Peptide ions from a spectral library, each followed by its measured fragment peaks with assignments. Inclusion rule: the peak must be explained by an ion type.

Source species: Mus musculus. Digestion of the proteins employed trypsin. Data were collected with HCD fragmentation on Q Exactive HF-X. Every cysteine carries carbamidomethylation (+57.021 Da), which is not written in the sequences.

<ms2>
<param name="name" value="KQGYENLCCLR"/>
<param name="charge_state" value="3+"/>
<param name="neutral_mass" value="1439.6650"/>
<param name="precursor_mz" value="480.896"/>
<moz>102.055 120.081 136.076 175.119 288.203 430.220 448.234 606.289 608.264 720.328</moz>
<rel>25 47 100 75 37 21 53 15 69 21</rel>
<ann>"immonium E" "b2-H2O++" "immonium Y" "y1+" "y2+" "y3-H2O+" "y3+" "b5+" "y4+" "b6+"</ann>
</ms2>
Est. probability: 0.99